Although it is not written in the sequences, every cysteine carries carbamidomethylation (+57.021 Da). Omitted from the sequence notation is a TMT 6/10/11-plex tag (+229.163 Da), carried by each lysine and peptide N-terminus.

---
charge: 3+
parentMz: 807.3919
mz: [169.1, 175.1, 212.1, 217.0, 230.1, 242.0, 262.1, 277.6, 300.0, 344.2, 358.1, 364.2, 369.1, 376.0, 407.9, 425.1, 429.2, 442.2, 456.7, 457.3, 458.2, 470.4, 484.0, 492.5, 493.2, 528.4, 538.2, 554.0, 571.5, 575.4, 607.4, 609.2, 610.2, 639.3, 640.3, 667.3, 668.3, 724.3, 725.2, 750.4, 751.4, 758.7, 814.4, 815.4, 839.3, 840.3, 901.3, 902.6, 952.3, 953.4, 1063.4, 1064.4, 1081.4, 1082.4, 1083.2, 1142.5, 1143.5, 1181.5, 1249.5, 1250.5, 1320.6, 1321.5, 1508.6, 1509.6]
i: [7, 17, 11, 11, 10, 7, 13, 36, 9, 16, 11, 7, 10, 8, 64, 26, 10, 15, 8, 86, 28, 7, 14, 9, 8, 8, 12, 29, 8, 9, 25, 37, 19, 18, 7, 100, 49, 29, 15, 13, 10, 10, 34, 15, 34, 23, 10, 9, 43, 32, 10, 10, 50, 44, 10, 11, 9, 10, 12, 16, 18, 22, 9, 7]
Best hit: NLPIM(+15.99)S(+79.97)TASVEIDDALYSR (likely); or NLPIM(+15.99)ST(+79.97)ASVEIDDALYSR (unlikely); or NLPIM(+15.99)STAS(+79.97)VEIDDALYSR (unlikely)
The doubt is over which residue is modified.
Source protein: Ubiquitin-like modifier-activating enzyme 6 (UBA6, A0AVT1); Taxon: Homo sapiens; Neutral mass: 2419.154 Da
Assignments for the first candidate: 175.1 is y_1, 262.1 is y_2, 277.6 is b_3^2, 344.2 is b_1, 407.9 is b_5^2, 425.1 is y_3, 429.2 is a_2, 457.3 is b_2, 458.2 is b_2 13C, 493.2 is b_7-H3PO4^2, 538.2 is y_4, 609.2 is y_5, 610.2 is y_5 13C, 667.3 is b_4, 668.3 is b_4 13C, 724.3 is y_6, 725.2 is y_6 13C, 814.4 is b_5, 815.4 is b_5 13C, 839.3 is y_7, 840.3 is y_7 13C, 952.3 is y_8, 953.4 is y_8 13C, 1063.4 is y_9-H2O, 1081.4 is y_9, 1142.5 is b_9-H3PO4, 1143.5 is b_9-H3PO4 13C, 1249.5 is y_11-H2O, 1250.5 is y_11-NH3, 1320.6 is y_12-H2O, 1321.5 is b_10-H2O or y_12-NH3, 1508.6 is y_14-H3PO4, 1509.6 is y_14-H3PO4 13C

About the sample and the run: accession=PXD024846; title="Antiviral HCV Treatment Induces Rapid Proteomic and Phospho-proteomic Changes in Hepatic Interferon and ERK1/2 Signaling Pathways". The sample under study is from Homo sapiens. Sample conditions: material: liver biopsy; clinical group: chronic hepatitis C virus infection; treatment: before and after direct-acting antiviral therapy mixed in TMT plex. For these measurements the instrument was Orbitrap Fusion. The fragment scans are low resolution (about ±0.5 m/z).